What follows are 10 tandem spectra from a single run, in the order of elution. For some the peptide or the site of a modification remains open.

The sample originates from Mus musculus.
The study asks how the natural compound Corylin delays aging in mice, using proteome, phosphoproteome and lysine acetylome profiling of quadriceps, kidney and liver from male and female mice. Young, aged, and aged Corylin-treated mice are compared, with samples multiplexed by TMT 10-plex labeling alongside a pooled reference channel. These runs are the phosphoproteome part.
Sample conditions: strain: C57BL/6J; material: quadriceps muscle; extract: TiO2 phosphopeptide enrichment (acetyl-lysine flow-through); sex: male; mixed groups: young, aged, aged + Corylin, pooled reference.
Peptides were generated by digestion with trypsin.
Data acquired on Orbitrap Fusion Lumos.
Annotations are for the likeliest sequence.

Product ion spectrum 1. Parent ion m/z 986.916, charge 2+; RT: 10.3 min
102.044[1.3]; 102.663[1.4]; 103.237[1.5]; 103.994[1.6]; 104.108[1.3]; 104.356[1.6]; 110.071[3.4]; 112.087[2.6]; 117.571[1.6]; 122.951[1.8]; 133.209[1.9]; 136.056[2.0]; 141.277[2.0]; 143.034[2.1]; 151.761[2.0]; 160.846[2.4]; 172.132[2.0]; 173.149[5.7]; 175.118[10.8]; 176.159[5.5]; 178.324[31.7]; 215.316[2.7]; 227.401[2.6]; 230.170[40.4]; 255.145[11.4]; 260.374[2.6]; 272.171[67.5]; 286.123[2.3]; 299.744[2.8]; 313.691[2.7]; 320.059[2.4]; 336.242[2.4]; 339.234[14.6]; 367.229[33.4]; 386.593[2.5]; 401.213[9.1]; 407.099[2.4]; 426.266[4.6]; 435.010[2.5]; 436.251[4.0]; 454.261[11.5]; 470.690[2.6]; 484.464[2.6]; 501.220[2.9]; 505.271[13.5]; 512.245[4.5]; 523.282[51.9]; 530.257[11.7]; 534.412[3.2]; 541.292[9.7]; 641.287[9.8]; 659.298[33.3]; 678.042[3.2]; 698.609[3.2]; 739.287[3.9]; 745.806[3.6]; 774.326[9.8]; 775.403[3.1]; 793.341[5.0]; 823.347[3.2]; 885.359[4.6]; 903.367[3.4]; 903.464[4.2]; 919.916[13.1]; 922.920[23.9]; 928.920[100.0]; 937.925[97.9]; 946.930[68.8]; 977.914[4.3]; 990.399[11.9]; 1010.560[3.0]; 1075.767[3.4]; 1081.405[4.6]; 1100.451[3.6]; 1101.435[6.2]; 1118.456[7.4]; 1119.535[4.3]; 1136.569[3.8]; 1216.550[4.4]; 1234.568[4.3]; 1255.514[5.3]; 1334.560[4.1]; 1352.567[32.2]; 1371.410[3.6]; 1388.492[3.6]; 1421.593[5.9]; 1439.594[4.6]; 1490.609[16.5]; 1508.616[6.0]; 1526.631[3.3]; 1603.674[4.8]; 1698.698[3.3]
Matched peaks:
imm H	110.071
imm R-NH3	112.087
y1	175.118
intact tag	230.170
y2-NH3	255.145
y2	272.171
a1	339.234
b1	367.229
y3	401.213
a2	426.266
b2-H2O	436.251
b2	454.261
y4-H2O	512.245
b3-H3PO4	523.282
y4	530.257
y5-H2O	641.287
y5	659.298
y6	774.326
y7-H2O	885.359
y7	903.367
precursor-H3PO4(2+)	937.925
precursor-H2O(2+)	977.914
y8	990.399
y9-H2O	1100.451
y9-NH3	1101.435
y9	1118.456
b9-H3PO4	1216.550
y10	1255.514
y11-H2O	1334.560
y11	1352.567
y12-H3PO4	1421.593
y13-H3PO4	1508.616
b12-H3PO4	1603.674
Top hit: (+229.16)-HSS(+79.97)PHQSEDEEEPR
Est. probability: 98%

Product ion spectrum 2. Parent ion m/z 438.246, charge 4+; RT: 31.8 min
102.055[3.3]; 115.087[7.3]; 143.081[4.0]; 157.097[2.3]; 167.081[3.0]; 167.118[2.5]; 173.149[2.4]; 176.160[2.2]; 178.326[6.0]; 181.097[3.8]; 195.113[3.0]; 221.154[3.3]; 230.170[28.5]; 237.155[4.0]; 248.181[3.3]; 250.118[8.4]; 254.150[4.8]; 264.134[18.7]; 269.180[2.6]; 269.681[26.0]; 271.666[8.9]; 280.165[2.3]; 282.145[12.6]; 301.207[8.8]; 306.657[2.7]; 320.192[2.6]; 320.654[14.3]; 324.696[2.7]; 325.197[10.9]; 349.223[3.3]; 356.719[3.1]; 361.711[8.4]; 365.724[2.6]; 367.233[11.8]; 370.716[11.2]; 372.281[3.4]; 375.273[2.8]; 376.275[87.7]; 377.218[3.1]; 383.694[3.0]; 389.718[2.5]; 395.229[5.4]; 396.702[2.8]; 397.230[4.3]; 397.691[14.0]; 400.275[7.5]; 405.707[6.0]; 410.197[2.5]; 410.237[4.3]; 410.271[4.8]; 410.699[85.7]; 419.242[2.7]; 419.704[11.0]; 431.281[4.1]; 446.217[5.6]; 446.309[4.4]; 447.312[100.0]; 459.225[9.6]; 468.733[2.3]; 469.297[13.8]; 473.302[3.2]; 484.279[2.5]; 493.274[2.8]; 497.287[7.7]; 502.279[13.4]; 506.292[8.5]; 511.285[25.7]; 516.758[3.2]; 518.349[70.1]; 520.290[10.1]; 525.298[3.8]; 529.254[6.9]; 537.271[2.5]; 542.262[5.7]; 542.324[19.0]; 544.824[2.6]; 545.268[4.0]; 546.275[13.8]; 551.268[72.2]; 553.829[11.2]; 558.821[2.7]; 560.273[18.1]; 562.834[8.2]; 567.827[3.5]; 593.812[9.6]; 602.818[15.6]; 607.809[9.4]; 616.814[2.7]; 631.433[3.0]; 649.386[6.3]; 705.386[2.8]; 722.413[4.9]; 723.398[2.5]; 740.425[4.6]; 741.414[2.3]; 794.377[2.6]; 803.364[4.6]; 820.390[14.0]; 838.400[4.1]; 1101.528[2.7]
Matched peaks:
int AA-CO	115.087
int AA	143.081
int PP-CO	167.118
int PP	195.113
intact tag	230.170
b2(2+)	237.155
int PPS-H2O	264.134
b3-H3PO4(2+)	271.666
int PPS	282.145
b4-H3PO4(2+)	320.192
b3(2+)	320.654
b5-H3PO4(2+)	370.716
y1	376.275
int PPSI	395.229
b5-H2O(2+)	410.699
b6-H3PO4(2+)	419.242
b5(2+)	419.704
y2	447.312
b6-H2O(2+)	459.225
b2	473.302
b8-H3PO4(2+)	511.285
b7(2+)	516.758
y3	518.349
b3-H3PO4	542.324
b8-H2O(2+)	551.268
b8(2+)	560.273
b9-H3PO4(2+)	567.827
b9-H2O(2+)	607.809
b9(2+)	616.814
y4	631.433
b5-H3PO4	740.425
b5-H2O	820.390
b5	838.400
b8-H2O	1101.528
Top hit: (+229.16)-SRS(+79.97)PTPPSIAAK(+229.16)
Est. probability: 99%

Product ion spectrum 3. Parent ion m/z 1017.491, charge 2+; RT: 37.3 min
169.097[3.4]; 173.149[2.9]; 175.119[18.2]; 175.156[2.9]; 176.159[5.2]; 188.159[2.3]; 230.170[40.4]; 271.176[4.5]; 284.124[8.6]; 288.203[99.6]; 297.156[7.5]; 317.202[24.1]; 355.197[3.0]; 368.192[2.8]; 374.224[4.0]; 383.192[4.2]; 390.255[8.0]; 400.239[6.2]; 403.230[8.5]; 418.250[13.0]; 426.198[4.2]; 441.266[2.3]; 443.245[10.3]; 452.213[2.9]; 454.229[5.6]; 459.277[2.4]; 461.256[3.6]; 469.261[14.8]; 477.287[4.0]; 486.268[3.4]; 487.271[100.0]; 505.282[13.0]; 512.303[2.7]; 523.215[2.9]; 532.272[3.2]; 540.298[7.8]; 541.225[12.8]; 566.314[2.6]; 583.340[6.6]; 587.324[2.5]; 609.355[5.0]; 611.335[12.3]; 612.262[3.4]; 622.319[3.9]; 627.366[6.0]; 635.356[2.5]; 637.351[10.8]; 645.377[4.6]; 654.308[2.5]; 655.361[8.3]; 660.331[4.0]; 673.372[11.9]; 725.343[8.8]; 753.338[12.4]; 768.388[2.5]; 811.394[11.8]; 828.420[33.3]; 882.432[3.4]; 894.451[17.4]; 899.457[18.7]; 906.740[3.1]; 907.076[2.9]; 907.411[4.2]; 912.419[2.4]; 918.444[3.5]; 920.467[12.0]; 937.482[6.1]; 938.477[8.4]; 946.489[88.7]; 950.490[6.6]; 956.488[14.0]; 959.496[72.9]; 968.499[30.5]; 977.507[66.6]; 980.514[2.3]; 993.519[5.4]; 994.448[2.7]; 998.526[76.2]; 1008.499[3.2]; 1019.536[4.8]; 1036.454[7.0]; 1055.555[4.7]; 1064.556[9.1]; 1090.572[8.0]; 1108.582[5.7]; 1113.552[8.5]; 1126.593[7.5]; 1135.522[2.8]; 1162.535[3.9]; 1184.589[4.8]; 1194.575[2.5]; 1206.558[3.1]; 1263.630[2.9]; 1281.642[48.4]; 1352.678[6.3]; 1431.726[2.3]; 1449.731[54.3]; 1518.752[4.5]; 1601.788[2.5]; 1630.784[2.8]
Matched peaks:
int PA	169.097
y1	175.119
intact tag	230.170
y2-NH3	271.176
int PAD	284.124
y2	288.203
int PAQ	297.156
b1	317.202
int APAQ	368.192
int PADV	383.192
a2	390.255
b2-H2O	400.239
y3	403.230
b2	418.250
int PAQE	426.198
int PAPAD	452.213
int PADVA	454.229
b3-H3PO4	487.271
y4	532.272
int PAQED	541.225
int PAQEDL	654.308
b5-H3PO4	655.361
y5	660.331
a5	725.343
b5	753.338
y7-NH3	811.394
y7	828.420
y8-NH3	882.432
y8	899.457
b8-H3PO4	938.477
precursor-H3PO4(2+)	968.499
y9-H2O	980.514
y9	998.526
b8	1036.454
b10-H3PO4	1108.582
y10	1113.552
b9	1135.522
y11	1184.589
b10	1206.558
y12-H2O	1263.630
y12	1281.642
y13	1352.678
y14-H2O	1431.726
y14	1449.731
y15-H3PO4	1518.752
Top hit: (+229.16)-STS(+79.97)PAPADVAPAQEDLR
Est. probability: 99%

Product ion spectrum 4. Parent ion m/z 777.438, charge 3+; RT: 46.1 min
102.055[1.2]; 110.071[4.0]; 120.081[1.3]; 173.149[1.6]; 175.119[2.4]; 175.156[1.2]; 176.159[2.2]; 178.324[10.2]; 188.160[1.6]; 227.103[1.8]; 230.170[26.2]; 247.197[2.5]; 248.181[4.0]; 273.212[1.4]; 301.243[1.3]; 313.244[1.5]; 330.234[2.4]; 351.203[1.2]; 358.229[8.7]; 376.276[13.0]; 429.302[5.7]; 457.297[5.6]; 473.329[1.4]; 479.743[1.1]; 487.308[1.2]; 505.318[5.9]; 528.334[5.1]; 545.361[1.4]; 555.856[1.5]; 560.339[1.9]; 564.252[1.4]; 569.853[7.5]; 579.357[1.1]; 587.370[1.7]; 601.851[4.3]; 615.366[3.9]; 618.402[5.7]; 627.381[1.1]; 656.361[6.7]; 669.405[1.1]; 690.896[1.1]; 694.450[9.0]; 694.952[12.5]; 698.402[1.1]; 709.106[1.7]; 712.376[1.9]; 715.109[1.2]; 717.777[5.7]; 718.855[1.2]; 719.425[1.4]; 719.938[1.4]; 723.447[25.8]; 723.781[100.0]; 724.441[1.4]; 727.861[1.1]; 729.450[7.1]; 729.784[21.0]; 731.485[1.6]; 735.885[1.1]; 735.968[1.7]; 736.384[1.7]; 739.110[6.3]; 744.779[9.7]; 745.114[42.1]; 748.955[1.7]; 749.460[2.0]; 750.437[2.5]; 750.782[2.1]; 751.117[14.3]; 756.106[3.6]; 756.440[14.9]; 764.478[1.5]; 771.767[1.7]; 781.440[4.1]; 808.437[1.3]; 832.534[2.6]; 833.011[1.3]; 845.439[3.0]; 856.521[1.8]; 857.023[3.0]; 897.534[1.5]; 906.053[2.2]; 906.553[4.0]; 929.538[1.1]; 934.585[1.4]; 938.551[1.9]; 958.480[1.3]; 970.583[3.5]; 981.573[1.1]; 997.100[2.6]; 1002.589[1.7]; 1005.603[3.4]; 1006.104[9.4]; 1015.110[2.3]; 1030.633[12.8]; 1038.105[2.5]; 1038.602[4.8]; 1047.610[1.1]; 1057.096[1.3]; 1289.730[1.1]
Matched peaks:
imm E	102.055
intact tag	230.170
a1	330.234
b1	358.229
y1	376.276
a2	429.302
b2	457.297
y2-H2O	487.308
y2	505.318
b3	528.334
a4	587.370
b7-H3PO4(2+)	601.851
b4	615.366
y3	618.402
y8(2+)	694.450
y8(2+)+i	694.952
b5-CH4SO	698.402
y4	731.485
y9-H3PO4(2+)	735.968
precursor-H3PO4(3+)	744.779
precursor-CH4SO(3+)	756.106
precursor-NH3(3+)	771.767
y5	832.534
b6-H3PO4	845.439
y7	1030.633
Top hit: (+229.16)-QVASM(+15.99)T(+79.97)K(+229.16)PTTIIEK(+229.16)
Est. probability: 95%

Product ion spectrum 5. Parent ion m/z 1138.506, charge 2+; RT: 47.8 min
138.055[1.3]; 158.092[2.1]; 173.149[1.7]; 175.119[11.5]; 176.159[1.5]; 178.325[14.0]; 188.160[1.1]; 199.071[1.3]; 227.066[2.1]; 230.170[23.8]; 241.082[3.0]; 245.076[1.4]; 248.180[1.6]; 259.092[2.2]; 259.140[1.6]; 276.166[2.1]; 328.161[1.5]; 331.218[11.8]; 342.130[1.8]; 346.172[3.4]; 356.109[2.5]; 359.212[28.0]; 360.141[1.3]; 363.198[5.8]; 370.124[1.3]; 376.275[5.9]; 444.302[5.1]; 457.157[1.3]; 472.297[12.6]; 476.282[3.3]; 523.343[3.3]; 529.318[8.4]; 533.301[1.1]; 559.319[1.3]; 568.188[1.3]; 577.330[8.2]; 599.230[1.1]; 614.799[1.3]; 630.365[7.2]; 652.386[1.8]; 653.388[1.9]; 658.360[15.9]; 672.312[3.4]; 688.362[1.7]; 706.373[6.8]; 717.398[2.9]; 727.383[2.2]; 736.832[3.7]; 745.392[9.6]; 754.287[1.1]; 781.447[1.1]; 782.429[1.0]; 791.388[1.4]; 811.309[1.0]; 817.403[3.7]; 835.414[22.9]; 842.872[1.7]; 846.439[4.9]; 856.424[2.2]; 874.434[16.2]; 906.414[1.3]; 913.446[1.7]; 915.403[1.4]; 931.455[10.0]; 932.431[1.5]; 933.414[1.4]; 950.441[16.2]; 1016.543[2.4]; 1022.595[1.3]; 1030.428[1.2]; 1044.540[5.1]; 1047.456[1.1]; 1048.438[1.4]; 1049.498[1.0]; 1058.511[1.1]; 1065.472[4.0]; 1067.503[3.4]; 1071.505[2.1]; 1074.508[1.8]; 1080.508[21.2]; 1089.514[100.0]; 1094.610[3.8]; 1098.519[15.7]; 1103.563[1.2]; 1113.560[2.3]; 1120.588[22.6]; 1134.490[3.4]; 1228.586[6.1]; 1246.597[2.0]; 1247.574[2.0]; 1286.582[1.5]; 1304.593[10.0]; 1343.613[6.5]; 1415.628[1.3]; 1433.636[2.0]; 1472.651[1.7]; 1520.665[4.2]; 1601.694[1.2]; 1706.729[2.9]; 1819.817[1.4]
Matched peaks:
y1-NH3	158.092
y1	175.119
int DE-H2O	227.066
intact tag	230.170
int EE-H2O	241.082
int DE	245.076
int EE	259.092
y2-NH3	259.140
y2	276.166
a1	331.218
int EET-H2O	342.130
y3-NH3	346.172
b1	359.212
int EET	360.141
y3	363.198
a2	444.302
b2	472.297
y4	476.282
b3	529.318
y5-H2O	559.319
y5	577.330
a4	630.365
b4	658.360
y6-H2O	688.362
y6	706.373
a5	717.398
b5-H2O	727.383
b5	745.392
y7-H2O	817.403
y7	835.414
a6	846.439
b6-H2O	856.424
b6	874.434
b7-H2O	913.446
b7	931.455
y8-H2O	932.431
y8-NH3	933.414
y8	950.441
a8	1016.543
b8	1044.540
y9-H2O	1047.456
y9-NH3	1048.438
y9	1065.472
precursor-H3PO4(2+)	1089.514
b9-H3PO4	1113.560
y10-H3PO4	1134.490
b10-H3PO4	1228.586
y11-H3PO4	1247.574
y12-H3PO4	1304.593
b11-H3PO4	1343.613
y13-H3PO4	1433.636
b12-H3PO4	1472.651
y14-H3PO4	1520.665
b13-H3PO4	1601.694
y16-H3PO4	1706.729
y17-H3PO4	1819.817
Top hit: (+229.16)-ELGESEGLS(+79.97)DDEETISTR
Est. probability: 99%

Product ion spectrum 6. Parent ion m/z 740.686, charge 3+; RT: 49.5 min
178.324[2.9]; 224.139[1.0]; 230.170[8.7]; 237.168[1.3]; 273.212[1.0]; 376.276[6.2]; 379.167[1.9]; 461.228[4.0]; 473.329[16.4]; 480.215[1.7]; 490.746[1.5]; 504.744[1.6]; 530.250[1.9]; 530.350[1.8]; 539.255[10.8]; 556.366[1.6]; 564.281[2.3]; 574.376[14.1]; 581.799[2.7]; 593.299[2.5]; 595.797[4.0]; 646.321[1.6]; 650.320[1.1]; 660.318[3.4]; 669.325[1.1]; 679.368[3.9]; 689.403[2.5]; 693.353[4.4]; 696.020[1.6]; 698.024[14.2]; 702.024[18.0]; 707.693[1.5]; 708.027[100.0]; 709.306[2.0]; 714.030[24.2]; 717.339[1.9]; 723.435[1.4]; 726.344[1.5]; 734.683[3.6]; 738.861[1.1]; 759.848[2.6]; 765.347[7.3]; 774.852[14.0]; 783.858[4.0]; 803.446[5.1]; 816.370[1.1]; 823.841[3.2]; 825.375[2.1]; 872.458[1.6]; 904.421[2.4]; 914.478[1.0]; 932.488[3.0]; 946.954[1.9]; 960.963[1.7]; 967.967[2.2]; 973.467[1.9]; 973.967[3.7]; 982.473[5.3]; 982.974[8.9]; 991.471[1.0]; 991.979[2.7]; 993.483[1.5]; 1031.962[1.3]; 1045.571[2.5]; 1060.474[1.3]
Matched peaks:
intact tag	230.170
y2(2+)	237.168
y1	376.276
b1	379.167
b6(2+)	461.228
y2	473.329
b2	480.215
b7(2+)	504.744
b8-H3PO4(2+)	539.255
y3-H2O	556.366
y3	574.376
b3	593.299
b9-H3PO4(2+)	595.797
b4	650.320
b10-H3PO4(2+)	660.318
y10-H3PO4(2+)	679.368
y4	689.403
precursor-H3PO4(3+)	708.027
b10(2+)	709.306
b11-H3PO4(2+)	717.339
precursor-H2O(3+)	734.683
b5	765.347
b12-H3PO4(2+)	774.852
y5	803.446
b12(2+)	823.841
b13-H3PO4(2+)	825.375
y14-H3PO4(2+)	872.458
b6-NH3	904.421
y6-H2O	914.478
y6	932.488
y7	1045.571
Top hit: (+229.16)-C(+45.99)TLGDRSS(+79.97)LENDTPK(+229.16)
Est. probability: 85%
Other candidates: (+229.16)-C(+45.99)TLGDRS(+79.97)SLENDTPK(+229.16) - 15%
The doubt is over which residue is modified.

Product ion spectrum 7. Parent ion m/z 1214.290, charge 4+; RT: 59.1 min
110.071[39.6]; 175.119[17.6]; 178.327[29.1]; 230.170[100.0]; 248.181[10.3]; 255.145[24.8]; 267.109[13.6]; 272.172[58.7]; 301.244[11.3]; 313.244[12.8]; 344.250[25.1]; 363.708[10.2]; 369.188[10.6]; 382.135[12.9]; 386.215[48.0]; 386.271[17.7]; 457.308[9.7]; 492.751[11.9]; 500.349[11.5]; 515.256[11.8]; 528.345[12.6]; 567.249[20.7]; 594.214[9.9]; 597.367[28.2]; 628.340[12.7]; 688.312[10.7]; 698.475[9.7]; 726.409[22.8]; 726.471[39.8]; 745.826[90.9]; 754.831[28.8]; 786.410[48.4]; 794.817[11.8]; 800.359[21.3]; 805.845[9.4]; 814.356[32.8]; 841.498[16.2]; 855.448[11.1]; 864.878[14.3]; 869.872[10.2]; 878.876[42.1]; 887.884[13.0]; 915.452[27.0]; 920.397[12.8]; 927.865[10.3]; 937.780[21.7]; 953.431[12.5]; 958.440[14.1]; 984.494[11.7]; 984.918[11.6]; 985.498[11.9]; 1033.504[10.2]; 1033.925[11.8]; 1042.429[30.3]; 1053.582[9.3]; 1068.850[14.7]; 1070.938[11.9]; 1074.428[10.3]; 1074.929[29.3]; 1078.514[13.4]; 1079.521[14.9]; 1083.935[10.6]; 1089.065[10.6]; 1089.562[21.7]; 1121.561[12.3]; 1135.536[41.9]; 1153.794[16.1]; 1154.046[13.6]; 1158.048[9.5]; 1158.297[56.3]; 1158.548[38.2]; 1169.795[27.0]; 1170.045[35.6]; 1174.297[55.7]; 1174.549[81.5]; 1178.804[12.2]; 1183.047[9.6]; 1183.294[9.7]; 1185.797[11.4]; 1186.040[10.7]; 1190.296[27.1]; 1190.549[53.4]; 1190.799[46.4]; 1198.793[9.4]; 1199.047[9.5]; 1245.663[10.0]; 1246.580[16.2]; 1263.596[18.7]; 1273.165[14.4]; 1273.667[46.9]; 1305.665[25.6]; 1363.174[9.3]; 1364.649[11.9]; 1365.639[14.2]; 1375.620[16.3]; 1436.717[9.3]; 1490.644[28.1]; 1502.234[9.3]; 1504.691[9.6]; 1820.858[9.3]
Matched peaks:
imm H	110.071
y1	175.119
intact tag	230.170
y2-NH3	255.145
y2	272.172
b5-H3PO4(2+)	363.708
y3-NH3	369.188
int EDH	382.135
y3	386.215
b1	386.271
b2	457.308
b7-H3PO4(2+)	492.751
a3	500.349
y4	515.256
b3	528.345
b8-H3PO4(2+)	567.249
b4-H3PO4	597.367
y5	628.340
b10-H3PO4(2+)	688.312
b5-H3PO4	726.409
b11-H3PO4(2+)	745.826
y7	786.410
b11(2+)	794.817
b12-H3PO4(2+)	814.356
b6-H3PO4	855.448
b13-H3PO4(2+)	878.876
y8	915.452
b13(2+)	927.865
b6	953.431
b7-H3PO4	984.494
b7-H3PO4+i	985.498
b16-H3PO4(2+)	1074.428
y9	1078.514
y9+i	1079.521
y10	1135.536
b9-H3PO4	1246.580
y11	1263.596
y12	1364.649
b10-H3PO4	1375.620
b11-H3PO4	1490.644
Top hit: (+229.16)-RAAS(+79.97)EEEC(+45.99)LEDHEM(+15.99)EDGPTLK(+229.16)PAFGM(+15.99)TQGYEGTLENPR
Est. probability: 99%

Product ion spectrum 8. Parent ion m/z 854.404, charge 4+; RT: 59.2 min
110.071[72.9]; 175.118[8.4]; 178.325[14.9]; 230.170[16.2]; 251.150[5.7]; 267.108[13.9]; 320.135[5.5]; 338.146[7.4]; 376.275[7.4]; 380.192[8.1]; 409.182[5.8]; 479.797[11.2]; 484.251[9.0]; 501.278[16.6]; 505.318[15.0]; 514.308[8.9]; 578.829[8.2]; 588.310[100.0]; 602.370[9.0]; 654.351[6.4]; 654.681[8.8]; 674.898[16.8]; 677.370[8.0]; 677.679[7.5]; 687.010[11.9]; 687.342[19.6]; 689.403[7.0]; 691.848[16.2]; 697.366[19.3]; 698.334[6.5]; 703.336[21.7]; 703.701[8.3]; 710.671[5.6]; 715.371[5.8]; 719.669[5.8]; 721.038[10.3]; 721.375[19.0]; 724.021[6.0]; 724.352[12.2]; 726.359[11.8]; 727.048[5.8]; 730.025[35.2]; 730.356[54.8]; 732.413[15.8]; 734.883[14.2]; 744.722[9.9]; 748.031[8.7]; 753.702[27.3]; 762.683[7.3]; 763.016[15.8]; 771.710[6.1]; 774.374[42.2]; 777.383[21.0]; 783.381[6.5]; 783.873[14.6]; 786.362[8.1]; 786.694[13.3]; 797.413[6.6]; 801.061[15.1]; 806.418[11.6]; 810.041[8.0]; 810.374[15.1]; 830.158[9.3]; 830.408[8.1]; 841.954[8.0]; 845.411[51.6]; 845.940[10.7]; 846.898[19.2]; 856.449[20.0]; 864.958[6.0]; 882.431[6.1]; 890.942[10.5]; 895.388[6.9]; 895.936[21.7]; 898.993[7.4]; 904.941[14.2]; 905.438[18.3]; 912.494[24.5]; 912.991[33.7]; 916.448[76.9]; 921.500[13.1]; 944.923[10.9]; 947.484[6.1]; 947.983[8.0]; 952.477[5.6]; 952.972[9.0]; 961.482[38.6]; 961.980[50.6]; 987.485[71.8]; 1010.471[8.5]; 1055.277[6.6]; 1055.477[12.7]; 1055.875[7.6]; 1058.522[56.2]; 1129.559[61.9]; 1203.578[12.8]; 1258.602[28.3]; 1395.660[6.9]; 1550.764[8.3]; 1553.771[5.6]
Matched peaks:
imm H	110.071
y1	175.118
intact tag	230.170
int LH	251.150
int HE	267.108
int HEA-H2O	320.135
int HEA	338.146
int LHE	380.192
int HEAA	409.182
b7(2+)	479.797
y5-NH3	484.251
y5	501.278
b8-H3PO4(2+)	514.308
b9-H3PO4(2+)	578.829
y6	588.310
b4	602.370
b5	689.403
b10(2+)	691.848
y15(2+)	698.334
y7	703.336
b17(3+)	719.669
b11-H3PO4(2+)	726.359
b18(3+)	762.683
b18(3+)+i	763.016
y8	774.374
b12-H3PO4(2+)	783.381
b19(3+)	786.362
b19(3+)+i	786.694
b20(3+)	810.041
b20(3+)+i	810.374
y9	845.411
b14-H2O(2+)	895.388
b15-H3PO4(2+)	904.941
b15-H3PO4(2+)+i	905.438
y10	916.448
b15-H2O(2+)	944.923
b16-H3PO4(2+)	961.482
b16-H3PO4(2+)+i	961.980
y11	987.485
b16(2+)	1010.471
y12	1058.522
y13	1129.559
y14	1258.602
y15	1395.660
Top hit: (+229.16)-TSLASLRS(+79.97)EQS(+79.97)NGSVLHEAAAAAADSPAGTR
Est. probability: 95%

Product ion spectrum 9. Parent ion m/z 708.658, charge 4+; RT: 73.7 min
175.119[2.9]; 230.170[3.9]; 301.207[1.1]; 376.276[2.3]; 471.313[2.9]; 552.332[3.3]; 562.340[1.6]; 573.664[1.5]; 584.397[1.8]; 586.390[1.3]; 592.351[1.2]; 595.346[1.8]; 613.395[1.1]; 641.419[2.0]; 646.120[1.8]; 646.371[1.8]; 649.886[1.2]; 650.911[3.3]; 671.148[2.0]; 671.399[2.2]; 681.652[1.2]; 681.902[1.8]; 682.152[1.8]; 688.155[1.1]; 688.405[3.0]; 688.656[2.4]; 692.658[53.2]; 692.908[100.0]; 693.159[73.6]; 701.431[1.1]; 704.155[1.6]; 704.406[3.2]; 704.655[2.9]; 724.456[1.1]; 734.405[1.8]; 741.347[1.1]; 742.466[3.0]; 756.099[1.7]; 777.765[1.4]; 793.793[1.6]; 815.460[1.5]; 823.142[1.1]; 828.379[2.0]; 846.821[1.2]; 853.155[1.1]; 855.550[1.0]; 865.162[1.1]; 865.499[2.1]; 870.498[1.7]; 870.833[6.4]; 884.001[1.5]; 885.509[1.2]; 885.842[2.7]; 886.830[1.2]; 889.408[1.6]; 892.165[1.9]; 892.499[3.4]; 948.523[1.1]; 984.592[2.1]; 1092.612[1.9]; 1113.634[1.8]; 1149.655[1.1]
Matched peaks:
y1	175.119
intact tag	230.170
b1	301.207
b3	471.313
y12(3+)	573.664
b4	584.397
y8(2+)	586.390
b5	641.419
y9(2+)	650.911
precursor-CH4SO(4+)	692.658
precursor-CH4SO(4+)+i	692.908
precursor-CH4SO(4+)+2i	693.159
y6	701.431
precursor-H2O(4+)	704.155
precursor-NH3(4+)	704.406
precursor-NH3(4+)+i	704.655
b6-H2O	724.456
b6	742.466
b7	855.550
b8	984.592
b16-H2O(2+)	1092.612
b9	1113.634
Top hit: (+229.16)-AGLLGTLEEM(+15.99)RDEK(+229.16)LAQLITR
Est. probability: 90%

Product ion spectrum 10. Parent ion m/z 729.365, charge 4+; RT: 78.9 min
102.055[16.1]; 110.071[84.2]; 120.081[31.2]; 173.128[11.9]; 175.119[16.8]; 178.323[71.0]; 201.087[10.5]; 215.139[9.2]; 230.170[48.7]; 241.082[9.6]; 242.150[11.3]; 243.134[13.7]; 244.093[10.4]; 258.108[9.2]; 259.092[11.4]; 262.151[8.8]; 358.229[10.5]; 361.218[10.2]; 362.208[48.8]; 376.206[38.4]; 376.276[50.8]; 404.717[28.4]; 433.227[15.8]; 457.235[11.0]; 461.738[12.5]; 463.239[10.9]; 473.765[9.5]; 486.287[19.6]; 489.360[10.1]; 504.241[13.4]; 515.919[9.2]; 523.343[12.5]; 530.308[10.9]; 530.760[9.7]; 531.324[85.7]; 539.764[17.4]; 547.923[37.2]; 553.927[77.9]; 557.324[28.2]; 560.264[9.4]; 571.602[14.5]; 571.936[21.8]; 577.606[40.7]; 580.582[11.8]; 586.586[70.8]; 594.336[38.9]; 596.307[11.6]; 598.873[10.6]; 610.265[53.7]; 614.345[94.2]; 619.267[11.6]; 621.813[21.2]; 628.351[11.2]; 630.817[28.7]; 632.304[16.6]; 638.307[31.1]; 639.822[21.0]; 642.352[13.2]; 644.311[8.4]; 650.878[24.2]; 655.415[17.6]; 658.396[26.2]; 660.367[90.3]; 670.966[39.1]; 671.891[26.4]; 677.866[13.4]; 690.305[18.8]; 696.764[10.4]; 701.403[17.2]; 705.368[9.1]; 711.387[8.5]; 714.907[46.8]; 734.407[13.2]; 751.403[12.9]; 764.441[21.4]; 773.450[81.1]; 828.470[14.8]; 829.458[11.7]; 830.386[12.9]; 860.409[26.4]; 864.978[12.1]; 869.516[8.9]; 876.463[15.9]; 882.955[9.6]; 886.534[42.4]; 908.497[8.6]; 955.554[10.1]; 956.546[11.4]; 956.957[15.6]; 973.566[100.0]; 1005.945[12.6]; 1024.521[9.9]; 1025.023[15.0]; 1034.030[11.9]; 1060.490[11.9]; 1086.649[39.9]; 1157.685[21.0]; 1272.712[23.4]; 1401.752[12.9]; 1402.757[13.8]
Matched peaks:
imm E	102.055
imm H	110.071
y1	175.119
int LE-CO	215.139
intact tag	230.170
int LE	243.134
y2	262.151
b1	358.229
y3	361.218
b6(2+)	376.206
b7(2+)	404.717
b8(2+)	433.227
b9(2+)	461.738
b3	486.287
y5	531.324
b11-H3PO4(2+)	539.764
b4	557.324
b16(3+)	586.586
b12-H3PO4(2+)	596.307
b17(3+)	610.265
b5	614.345
y12-NH3(2+)	628.351
b13-H3PO4(2+)	639.822
y6-H2O	642.352
y6	660.367
b6	751.403
y7	773.450
b16-H3PO4(2+)	830.386
y8-NH3	869.516
y8	886.534
y9-H2O	955.554
y9-NH3	956.546
y9	973.566
b19-H2O(2+)	1005.945
y10	1086.649
y11	1157.685
y12	1272.712
y13	1401.752
y13+i	1402.757
Top hit: (+229.16)-QGAAGHGGGS(+79.97)SLSHEDALSLLEGLVSR
Est. probability: 50%
Other candidates: (+229.16)-QGAAGHGGGSS(+79.97)LSHEDALSLLEGLVSR - 50%
The doubt is over which residue is modified.